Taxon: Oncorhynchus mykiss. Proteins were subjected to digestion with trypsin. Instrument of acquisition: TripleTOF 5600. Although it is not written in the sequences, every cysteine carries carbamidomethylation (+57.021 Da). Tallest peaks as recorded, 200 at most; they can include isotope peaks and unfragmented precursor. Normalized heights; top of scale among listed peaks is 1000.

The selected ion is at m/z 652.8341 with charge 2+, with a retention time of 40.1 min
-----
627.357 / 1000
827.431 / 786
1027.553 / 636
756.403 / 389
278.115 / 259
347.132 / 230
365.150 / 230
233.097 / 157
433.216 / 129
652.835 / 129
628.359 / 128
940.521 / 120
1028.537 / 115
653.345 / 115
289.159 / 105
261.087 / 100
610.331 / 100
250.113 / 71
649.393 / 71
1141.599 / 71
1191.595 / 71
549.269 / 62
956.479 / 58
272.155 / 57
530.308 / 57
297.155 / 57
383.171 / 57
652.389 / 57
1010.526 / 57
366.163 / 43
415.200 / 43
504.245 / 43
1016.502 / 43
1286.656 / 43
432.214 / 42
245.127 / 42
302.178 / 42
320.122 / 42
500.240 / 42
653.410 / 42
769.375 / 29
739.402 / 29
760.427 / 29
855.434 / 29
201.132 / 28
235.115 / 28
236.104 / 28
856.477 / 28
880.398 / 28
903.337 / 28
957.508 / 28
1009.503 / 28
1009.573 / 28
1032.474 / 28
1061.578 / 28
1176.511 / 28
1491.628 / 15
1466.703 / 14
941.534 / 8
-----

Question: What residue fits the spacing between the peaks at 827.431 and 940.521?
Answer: Spacing 113.090 -> leucine or isoleucine (L/I), residue mass 113.084.

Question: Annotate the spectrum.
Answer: 289.159 (y2+); 530.308 (y4+); 627.357 (y5+); 756.403 (y6+); 827.431 (y7+); 940.521 (y8+); 1027.553 (y9+); 1141.599 (y10+); 278.115 (b2+); 365.150 (b3+); 549.269 (b5+); 1016.502 (b9+); 610.331 (y5-NH3+); 1010.526 (y9-NH3+); 261.087 (b2-NH3+); 347.132 (b3-H2O+); 652.835 (precursor++); 628.359 (y5+ isotope)

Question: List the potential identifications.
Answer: YNSLAEPLQNR
Chance of being right: 0.99

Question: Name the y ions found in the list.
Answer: y2, y4, y5, y6, y7, y8, y9 and y10.

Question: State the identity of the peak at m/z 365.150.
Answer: The peak at m/z 365.150 is the ion b3+, which here means the first 3 residues (YNS), charge 1+.

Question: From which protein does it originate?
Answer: Spectrin, beta, non-erythrocytic 5 (A0A8C7TQQ7), residues 2959 to 2969; the same sequence is also encoded elsewhere (other genes: 1).

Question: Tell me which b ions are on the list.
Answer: b2, b3, b5 and b9.